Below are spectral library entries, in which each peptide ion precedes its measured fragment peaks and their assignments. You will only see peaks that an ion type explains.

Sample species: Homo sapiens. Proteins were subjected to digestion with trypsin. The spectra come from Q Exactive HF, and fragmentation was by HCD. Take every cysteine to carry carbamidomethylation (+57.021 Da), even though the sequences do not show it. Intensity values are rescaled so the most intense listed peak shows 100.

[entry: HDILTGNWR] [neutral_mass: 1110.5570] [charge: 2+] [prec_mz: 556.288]
|| Mass || Height || assignment ||
|| 253.093 || 100 || b2 ||
|| 974.506 || 76 || y8 ||
|| 859.478 || 72 || y7 ||
|| 746.394 || 54 || y6 ||
|| 633.310 || 32 || y5 ||
|| 175.119 || 29 || y1 ||
|| 348.167 || 25 || b3-18 ||
|| 366.177 || 25 || b3 ||
|| 532.263 || 15 || y4 ||
|| 159.092 || 8 || immonium W ||
|| 235.083 || 8 || b2-18 ||
|| 479.261 || 7 || b4 ||
$$$$
Conf.: near certain

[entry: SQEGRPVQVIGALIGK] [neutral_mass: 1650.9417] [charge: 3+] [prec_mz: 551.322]
|| Mass || Height || assignment ||
|| 718.932 || 100 || y14^2 ||
|| 204.134 || 80 || y2 ||
|| 216.098 || 75 || b2 ||
|| 558.361 || 61 || y6 ||
|| 129.102 || 48 || y1-18 ||
|| 185.165 || 47 || int VI-28 ||
|| 317.218 || 47 || y3 ||
|| 654.411 || 40 || y13^2 ||
|| 671.445 || 36 || y7 ||
|| 254.161 || 29 || int RP ||
|| 147.113 || 28 || y1 ||
|| 242.150 || 25 || int IGA ||
|| 882.442 || 24 || b8 ||
|| 774.449 || 23 || y15-17^2 ||
|| 770.513 || 21 || y8 ||
|| 199.072 || 20 || b2-17 ||
|| 355.234 || 18 || int IGAL ||
|| 130.086 || 18 || y1-17 ||
|| 441.724 || 16 || b8^2 ||
|| 186.124 || 15 || y2-18 ||
|| 430.303 || 15 || y4 ||
|| 981.511 || 14 || b9 ||
|| 213.160 || 14 || int VI ||
|| 433.213 || 12 || b8-17^2 ||
|| 709.927 || 11 || y14-18^2 ||
|| 197.129 || 11 || int PV ||
|| 754.384 || 10 || b7 ||
|| 710.419 || 10 || y14-17^2 ||
|| 169.133 || 10 || int PV-28 ||
|| 558.265 || 10 || b5 ||
|| 491.261 || 9 || b9^2 ||
|| 501.340 || 8 || y5 ||
$$$$
Conf.: near certain

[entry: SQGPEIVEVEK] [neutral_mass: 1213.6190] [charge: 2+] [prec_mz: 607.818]
|| Mass || Height || assignment ||
|| 129.102 || 100 || y1-18 ||
|| 147.113 || 85 || y1 ||
|| 999.535 || 78 || y9 ||
|| 216.098 || 64 || b2 ||
|| 130.086 || 48 || y1-17 ||
|| 603.335 || 34 || y5 ||
|| 471.761 || 24 || y8^2 ||
|| 284.124 || 23 || int GPE ||
|| 942.516 || 22 || y8 ||
|| 199.072 || 22 || b2-17 ||
|| 716.421 || 22 || y6 ||
|| 504.264 || 20 || y4 ||
|| 273.120 || 19 || b3 ||
|| 258.145 || 15 || y2-18 ||
$$$$
Conf.: near certain

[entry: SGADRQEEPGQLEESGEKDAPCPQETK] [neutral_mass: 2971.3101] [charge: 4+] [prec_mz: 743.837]
|| Mass || Height || assignment ||
|| 873.370 || 100 || b8 ||
|| 129.102 || 49 || y1-18 ||
|| 852.872 || 33 || y15^2 ||
|| 602.315 || 32 || y5 ||
|| 859.399 || 31 || y7 ||
|| 909.416 || 30 || y16^2 ||
|| 283.140 || 28 || int PGQ ||
|| 147.113 || 28 || y1 ||
|| 700.656 || 22 || y19^3 ||
|| 788.352 || 19 || y14^2 ||
|| 1050.480 || 19 || y19^2 ||
|| 723.831 || 18 || y13^2 ||
|| 845.374 || 16 || a8 ||
|| 578.255 || 15 || b11^2 ||
|| 1155.501 || 14 || b11 ||
|| 930.436 || 14 || y8 ||
|| 248.161 || 13 || y2 ||
|| 1001.957 || 13 || y18^2 ||
|| 130.086 || 13 || y1-17 ||
|| 430.204 || 13 || y7^2 ||
|| 1027.444 || 12 || b10 ||
|| 1045.462 || 12 || y9 ||
|| 145.061 || 10 || b2 ||
|| 779.346 || 10 || y14-18^2 ||
|| 843.867 || 9 || y15-18^2 ||
|| 437.188 || 7 || b8^2 ||
|| 187.072 || 7 || int AD ||
|| 155.082 || 7 || int PG ||
|| 355.161 || 6 || int PQE ||
|| 226.119 || 6 || int PQ ||
$$$$
Conf.: near certain

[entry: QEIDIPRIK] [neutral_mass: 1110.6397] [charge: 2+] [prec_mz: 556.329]
|| Mass || Height || assignment ||
|| 513.351 || 100 || y4 ||
|| 626.435 || 96 || y5 ||
|| 129.102 || 93 || y1-18 ||
|| 547.322 || 42 || prec-18^2 ||
|| 147.113 || 38 || y1 ||
|| 241.082 || 30 || b2-17 ||
|| 340.151 || 28 || int EID-18 ||
|| 468.208 || 26 || b4-18 ||
|| 130.086 || 25 || y1-17 ||
|| 358.161 || 13 || int EID ||
|| 581.293 || 13 || b5-18 ||
|| 242.187 || 10 || y2-18 ||
|| 696.367 || 8 || b6 ||
$$$$
Conf.: near certain

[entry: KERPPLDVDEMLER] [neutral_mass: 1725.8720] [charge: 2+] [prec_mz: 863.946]
|| Mass || Height || assignment ||
|| 414.246 || 100 || b3 ||
|| 1313.641 || 91 || y11 ||
|| 836.462 || 88 || b7 ||
|| 891.424 || 85 || y7 ||
|| 855.432 || 84 || prec-17^2 ||
|| 677.328 || 81 || y5 ||
|| 175.119 || 72 || y1 ||
|| 1050.557 || 53 || b9 ||
|| 735.374 || 39 || y12^2 ||
|| 1552.768 || 25 || b13 ||
|| 548.287 || 21 || y4 ||
|| 854.938 || 19 || prec-18^2 ||
|| 657.323 || 15 || y11^2 ||
|| 1179.597 || 13 || b10 ||
|| 397.219 || 8 || b3-17 ||
|| 240.134 || 7 || b2-18 ||
|| 655.824 || 7 || b11^2 ||
|| 819.433 || 7 || b7-17 ||
|| 158.092 || 6 || y1-17 ||
|| 799.898 || 6 || y13^2 ||
|| 726.863 || 6 || y12-17^2 ||
|| 590.305 || 6 || b10^2 ||
|| 1296.613 || 5 || y11-17 ||
$$$$
Conf.: near certain